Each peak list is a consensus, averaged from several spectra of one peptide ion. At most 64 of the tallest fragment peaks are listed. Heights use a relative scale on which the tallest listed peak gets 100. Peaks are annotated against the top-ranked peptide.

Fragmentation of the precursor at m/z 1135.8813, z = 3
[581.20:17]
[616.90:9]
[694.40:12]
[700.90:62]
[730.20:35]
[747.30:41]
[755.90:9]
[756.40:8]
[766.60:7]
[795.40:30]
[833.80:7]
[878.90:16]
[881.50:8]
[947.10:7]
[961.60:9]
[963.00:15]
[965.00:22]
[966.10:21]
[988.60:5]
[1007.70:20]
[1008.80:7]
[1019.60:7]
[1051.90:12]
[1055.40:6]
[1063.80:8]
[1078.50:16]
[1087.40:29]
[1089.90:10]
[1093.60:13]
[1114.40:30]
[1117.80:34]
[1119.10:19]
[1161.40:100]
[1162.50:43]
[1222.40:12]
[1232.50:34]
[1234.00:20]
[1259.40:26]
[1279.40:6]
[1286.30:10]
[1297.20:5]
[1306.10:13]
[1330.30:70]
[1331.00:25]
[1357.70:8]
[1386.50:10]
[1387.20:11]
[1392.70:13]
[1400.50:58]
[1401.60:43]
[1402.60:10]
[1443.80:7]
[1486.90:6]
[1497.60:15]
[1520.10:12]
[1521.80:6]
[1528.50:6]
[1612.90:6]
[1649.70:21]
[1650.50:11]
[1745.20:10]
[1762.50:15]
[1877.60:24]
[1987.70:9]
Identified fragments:
- 1161.40: y12
- 1330.30: y26++
- 700.90: y15++
- 1400.50: y15
- 1162.50: y12 isotope
- 1401.60: y15 isotope
- 747.30: b7
- 730.20: b7-NH3
- 1232.50: y13
- 795.40: y8
- 1087.40: b20++
- 1877.60: b17
- 1649.70: b15
- 1007.70: y20++
- 581.20: y12++
- 878.90: y18++
- 1078.50: b10 or b20-H2O++
- 1762.50: b16
- 1306.10: b25++
- 1392.70: b13
- 1222.40: y24++
- 1051.90: b19++
- 694.40: y7
- 1650.50: b15 isotope
- 1386.50: y27++
- 616.90: y13++
- 755.90: y16-H2O++
- 1987.70: b18-H2O
- 1063.80: y21++
- 1279.40: b12
- 1528.50: y16
- 1297.20: b25-H2O++
Likeliest peptide: AGNLYDISEDNSLQELDQPAAPVAVTSNASSTK
Certainty: confident
Modifications: none
Share of listed intensity explained: 66%
From protein: Glutamate receptor ionotropic, NMDA 2B (Grin2b, Q00960)
Taxon: Rattus norvegicus
Order taken from the database: A1-D6, S8-E9, D10-S12, Q14-E15, P22-V25, S27-K33

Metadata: The sample derives from Rattus norvegicus. How were the ions fragmented? By CID. The fragment scans are low resolution (about ±0.5 m/z).